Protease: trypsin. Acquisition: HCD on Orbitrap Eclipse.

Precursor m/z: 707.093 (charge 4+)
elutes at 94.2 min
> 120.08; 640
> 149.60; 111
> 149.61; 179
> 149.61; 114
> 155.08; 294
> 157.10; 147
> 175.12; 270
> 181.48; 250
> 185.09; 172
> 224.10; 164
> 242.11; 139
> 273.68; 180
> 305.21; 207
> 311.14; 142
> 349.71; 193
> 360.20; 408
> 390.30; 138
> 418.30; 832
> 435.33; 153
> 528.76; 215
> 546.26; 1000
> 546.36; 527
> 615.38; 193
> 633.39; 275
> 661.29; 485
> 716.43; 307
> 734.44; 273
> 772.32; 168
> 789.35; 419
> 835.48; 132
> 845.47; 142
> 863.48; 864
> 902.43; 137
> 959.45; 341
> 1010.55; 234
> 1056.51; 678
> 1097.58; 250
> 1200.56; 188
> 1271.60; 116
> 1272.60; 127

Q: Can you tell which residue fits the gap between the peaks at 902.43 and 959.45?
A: The distance between the peaks is 57.02, which fits the residue mass of glycine (G), 57.02.

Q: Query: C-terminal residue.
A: Arginine [R].

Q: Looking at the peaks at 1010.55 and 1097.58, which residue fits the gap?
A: A residue mass of 87.03, that of serine (S), matches the observed gap of 87.03.

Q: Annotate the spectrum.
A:
m/z 175.12: y1 +R
m/z 360.20: y3 +GQ
m/z 546.26: y5 +GE
m/z 661.29: y6 +N[Deamidated]
m/z 789.35: y7 +Q
m/z 902.43: y8 +L
m/z 959.45: y9 +G
m/z 1056.51: y10 +P
m/z 528.76: y10++
m/z 1200.56: y12 +GS
m/z 1271.60: y13 +A
m/z 418.30: b1 +[TMTpro]-L
m/z 546.36: b2 +Q
m/z 633.39: b3 +S
m/z 734.44: b4 +T
m/z 863.48: b5 +E
m/z 1010.55: b6 +F
m/z 1097.58: b7 +S
m/z 772.32: y7-NH3
m/z 615.38: b3-H2O
m/z 716.43: b4-H2O
m/z 845.47: b5-H2O
m/z 390.30: a1
m/z 835.48: a5
m/z 155.08: internal PG
m/z 157.10: internal SP-CO
m/z 185.09: internal SP
m/z 224.10: internal PSG-H2O
m/z 242.11: internal PSG
m/z 120.08: imm F
m/z 305.21: cleaved tag
m/z 1272.60: y13 isotope

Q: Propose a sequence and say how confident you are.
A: [TMTpro]-LQSTEFSPSGSEAGSPGLQN[Deamidated]GEGQR (confident)

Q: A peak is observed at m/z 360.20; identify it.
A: mz=360.20; ion=y3; description=the last 3 residues (GQR), charge 1+